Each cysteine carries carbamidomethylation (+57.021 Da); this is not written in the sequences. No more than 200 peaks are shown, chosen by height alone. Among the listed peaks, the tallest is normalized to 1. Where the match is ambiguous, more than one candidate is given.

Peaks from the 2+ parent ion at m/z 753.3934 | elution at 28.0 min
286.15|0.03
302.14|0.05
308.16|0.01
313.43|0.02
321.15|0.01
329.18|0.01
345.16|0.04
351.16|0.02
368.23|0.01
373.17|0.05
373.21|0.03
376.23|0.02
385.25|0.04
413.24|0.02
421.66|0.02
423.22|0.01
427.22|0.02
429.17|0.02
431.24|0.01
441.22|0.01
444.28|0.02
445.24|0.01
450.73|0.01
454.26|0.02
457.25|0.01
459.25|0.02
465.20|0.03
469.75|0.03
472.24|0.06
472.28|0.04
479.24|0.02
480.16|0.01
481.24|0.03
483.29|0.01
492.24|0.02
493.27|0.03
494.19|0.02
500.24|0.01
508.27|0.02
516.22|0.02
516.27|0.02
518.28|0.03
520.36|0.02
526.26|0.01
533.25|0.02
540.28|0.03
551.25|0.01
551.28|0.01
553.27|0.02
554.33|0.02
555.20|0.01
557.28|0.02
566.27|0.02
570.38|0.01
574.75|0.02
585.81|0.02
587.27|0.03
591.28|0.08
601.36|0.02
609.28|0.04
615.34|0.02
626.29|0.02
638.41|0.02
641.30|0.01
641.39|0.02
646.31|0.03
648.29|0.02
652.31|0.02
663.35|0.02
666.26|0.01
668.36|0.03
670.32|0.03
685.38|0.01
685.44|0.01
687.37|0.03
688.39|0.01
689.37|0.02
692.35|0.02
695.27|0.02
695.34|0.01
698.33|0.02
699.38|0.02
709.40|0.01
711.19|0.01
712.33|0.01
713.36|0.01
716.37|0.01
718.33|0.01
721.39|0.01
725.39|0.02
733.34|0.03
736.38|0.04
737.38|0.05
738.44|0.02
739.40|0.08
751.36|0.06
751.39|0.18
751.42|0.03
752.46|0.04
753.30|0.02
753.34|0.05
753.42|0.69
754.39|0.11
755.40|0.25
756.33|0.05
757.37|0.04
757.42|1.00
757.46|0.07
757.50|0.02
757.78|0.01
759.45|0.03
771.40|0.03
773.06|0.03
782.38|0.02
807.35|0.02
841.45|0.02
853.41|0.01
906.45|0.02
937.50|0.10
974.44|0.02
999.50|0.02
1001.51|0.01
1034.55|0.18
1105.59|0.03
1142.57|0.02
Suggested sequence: VSDVAPPPPSDPTVK - strong, 90%
Mods: none; Bonds covered: 5 of 14; Neutral mass: 1504.772 Da
Fragment matches: 302.14 is b3 | 444.28 is y4 | 472.24 is b5 | 551.28 is b6-H2O | 695.34 is y14-NH3++ | 725.39 is y7-H2O | 937.50 is y9 | 1034.55 is y10 | 1105.59 is y11

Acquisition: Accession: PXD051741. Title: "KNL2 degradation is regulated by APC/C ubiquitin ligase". Sample source (organism): Arabidopsis thaliana. Sample details: extract: IgG bead affinity purification, in-gel tryptic digest. Cleaved with trypsin. Spectra were acquired on maXis.